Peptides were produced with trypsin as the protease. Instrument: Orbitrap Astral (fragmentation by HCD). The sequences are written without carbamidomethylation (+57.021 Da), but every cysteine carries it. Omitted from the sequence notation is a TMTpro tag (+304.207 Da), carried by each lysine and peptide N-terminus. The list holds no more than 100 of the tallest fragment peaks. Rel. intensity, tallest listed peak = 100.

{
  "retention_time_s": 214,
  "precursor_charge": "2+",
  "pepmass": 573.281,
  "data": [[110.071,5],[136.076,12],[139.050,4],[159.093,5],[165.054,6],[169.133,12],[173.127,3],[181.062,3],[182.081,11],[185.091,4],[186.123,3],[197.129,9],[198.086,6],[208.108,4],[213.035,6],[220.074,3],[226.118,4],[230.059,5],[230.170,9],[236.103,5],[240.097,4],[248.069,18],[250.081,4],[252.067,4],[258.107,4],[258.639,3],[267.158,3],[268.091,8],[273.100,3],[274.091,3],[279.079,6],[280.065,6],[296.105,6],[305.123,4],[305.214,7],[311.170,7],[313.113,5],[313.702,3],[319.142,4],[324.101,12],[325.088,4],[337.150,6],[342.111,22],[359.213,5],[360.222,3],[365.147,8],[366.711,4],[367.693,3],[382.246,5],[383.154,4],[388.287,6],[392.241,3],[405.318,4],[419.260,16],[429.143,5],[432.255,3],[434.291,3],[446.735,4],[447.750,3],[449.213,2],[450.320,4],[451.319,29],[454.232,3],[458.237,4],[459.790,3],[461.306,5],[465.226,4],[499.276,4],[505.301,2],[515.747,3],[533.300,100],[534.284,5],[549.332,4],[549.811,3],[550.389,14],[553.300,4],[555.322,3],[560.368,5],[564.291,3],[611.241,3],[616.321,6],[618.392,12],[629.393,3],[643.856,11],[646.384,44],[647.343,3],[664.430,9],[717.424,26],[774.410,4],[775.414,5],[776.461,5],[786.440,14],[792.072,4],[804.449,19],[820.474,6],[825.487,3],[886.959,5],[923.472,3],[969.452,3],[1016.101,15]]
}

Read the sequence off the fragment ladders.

Neutral precursor mass: 1144.547 Da, from m/z 573.281 at charge 2+.

The y series goes from the C-terminus, and its starting value is water plus a proton (19.018):
y1 182.081: +163.063 = Y
y2 342.111: +160.030 = C(+57.02)
y3 429.143: +87.032 = S
From the final y ion to the whole peptide (MH+): 716.41 = a stretch that the mass alone does not identify

b series read N-terminus first; origin at a proton (1.007):
b1 419.260: +418.253 = N with the terminal +304.21
b2 533.300: +114.040 = N
b3 646.384: +113.084 = L/I
b4 717.424: +71.040 = A
b5 804.449: +87.025 = S
What remains between the final b ion and the whole peptide (MH+, less water)? 323.10 = perhaps C(+57.02) + Y (order unknown)

The sequence assigned to this spectrum is NNLASCY, and its computed mass is 1144.551 Da. The mass differences alone cannot distinguish L from I.

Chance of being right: 98%
Marked peaks: imm(Y) 136.076 | y1 182.081 | cleaved tag 305.214 | y2-H2O 324.101 | y2 342.111 | b1 419.260 | y3 429.143 | a2 505.301 | b2 533.300 | a3 618.392 | b3 646.384 | b4 717.424 | a5 776.461 | b5-H2O 786.440 | b5 804.449